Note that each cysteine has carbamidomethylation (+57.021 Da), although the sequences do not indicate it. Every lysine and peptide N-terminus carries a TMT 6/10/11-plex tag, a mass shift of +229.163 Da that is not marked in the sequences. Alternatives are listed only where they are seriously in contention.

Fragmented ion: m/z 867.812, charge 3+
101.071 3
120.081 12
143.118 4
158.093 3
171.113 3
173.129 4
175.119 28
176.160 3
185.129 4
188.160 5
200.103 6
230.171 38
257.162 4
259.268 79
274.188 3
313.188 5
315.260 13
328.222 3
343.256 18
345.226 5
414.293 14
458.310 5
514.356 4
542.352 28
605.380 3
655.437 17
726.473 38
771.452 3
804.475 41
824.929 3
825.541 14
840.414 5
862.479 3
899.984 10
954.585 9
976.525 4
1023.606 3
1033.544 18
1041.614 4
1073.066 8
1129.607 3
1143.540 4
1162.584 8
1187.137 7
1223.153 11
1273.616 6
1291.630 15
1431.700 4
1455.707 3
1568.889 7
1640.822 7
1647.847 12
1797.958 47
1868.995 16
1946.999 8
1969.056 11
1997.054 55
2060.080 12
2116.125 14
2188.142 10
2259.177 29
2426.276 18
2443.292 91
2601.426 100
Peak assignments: 2601.43 [parent] | 1997.05 [b17] | 1797.96 [b15] | 804.48 [y7] | 726.47 [b5] | 230.17 [tag ion] | 2259.18 [y21] | 542.35 [b3] | 175.12 [y1] | 343.26 [b1] | 1033.54 [y10] | 655.44 [b4] | 1869.00 [b16] | 1291.63 [y12] | 414.29 [b2] | 825.54 [b6] | 315.26 [a1] | 120.08 [immonium F] | 2060.08 [y19] | 1647.85 [y15] | 1969.06 [a17] | 2188.14 [y20] | 954.59 [b7] | 1162.58 [y11] | 1947.00 [y18] | 1568.89 [b12] | 200.10 [internal AQ] | 1273.62 [y12-H2O] | 345.23 [y3] | 458.31 [y4] | 313.19 [internal AQL] | 257.16 [y2-NH3] | 514.36 [a3] | 1041.61 [b8] | 976.53 [y9] | 143.12 [internal AV-CO] | 185.13 [internal LA] | 605.38 [y5] | 158.09 [y1-NH3] | 274.19 [y2] | 171.11 [internal AV] | 101.07 [immonium Q] | 1023.61 [b8-H2O]
Interpretation: LAQLAVESIREEGGDAQFIAVR
Reliability: 0.99
PTMs: only the fixed ones
Elemental formula: C111[13C]4H190N31[15N]O36
Share of listed intensity explained: 70%
Cleavages seen: 19 of 21
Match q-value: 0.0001
Neutral mass: 2600.414 Da
Residues the ladder does not order: I9-R10, G14-D15

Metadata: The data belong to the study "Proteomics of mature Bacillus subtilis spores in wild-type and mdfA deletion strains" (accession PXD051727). Taxon: Bacillus subtilis PY79. Sample conditions: strain: PY79; material: mature spores; extract: high pH reversed-phase peptide fraction; fraction: 4. Enzyme used for proteolysis: trypsin. MS instrument: Orbitrap Fusion.